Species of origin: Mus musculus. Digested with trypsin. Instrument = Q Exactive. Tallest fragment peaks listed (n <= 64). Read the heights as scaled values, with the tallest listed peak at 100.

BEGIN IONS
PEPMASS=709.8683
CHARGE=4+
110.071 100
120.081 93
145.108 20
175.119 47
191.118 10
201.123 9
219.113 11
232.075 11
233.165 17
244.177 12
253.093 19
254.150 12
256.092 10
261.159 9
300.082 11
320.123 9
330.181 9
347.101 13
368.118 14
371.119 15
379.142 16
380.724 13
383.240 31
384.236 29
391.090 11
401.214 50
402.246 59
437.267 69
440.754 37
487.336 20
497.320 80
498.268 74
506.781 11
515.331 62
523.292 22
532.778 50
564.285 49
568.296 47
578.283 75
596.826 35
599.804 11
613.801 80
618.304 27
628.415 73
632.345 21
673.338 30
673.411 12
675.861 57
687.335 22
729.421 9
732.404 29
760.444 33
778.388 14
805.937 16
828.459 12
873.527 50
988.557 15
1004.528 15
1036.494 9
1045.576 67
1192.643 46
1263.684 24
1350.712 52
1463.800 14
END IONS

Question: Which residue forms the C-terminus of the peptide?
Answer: Arginine, written R.

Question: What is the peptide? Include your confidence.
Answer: [+144.1021]-VASILHDDC[+57.0215]AFLSAFGDLSK[+144.1021]PER [0.99]

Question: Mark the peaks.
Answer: 110.071 = imm H; 120.081 = imm F; 145.108 = intact tag; 175.119 = y1; 191.118 = AF-28 internal; 201.123 = SI internal; 219.113 = AF internal; 232.075 = C[+57.0215]A internal; 233.165 = FL-28 internal; 244.177 = b1; 253.093 = HD internal; 254.150 = y5(3+); 261.159 = FL internal; 320.123 = FGD internal; 347.101 = DC[+57.0215]A internal; 368.118 = HDD internal; 379.142 = C[+57.0215]AF internal; 380.724 = y5(2+); 383.240 = b6(2+); 384.236 = b3-18; 391.090 = DDC[+57.0215] internal; 401.214 = y3; 402.246 = b3; 437.267 = y6(2+); 440.754 = b7(2+); 487.336 = a4; 497.320 = b4-18; 498.268 = b8(2+); 515.331 = b4; 523.292 = y8(2+); 578.283 = b9(2+); 596.826 = y9(2+); 613.801 = b10(2+); 628.415 = b5; 632.345 = y10(2+); 673.411 = y4; 675.861 = y11(2+); 687.335 = b11(2+); 732.404 = y12(2+); 760.444 = y5; 778.388 = b13-18(2+); 805.937 = y13(2+); 873.527 = y6; 988.557 = y7; 1036.494 = y17(2+); 1045.576 = y8; 1192.643 = y9; 1263.684 = y10; 1350.712 = y11; 1463.800 = y12

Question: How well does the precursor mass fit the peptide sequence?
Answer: Calculation gives m/z 709.8690, hence an error of -1.0 ppm.

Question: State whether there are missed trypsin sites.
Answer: Count: 0.

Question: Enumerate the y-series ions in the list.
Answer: y1, y3, y4, y5, y6, y7, y8, y9, y10, y11, y12, y13 and y17.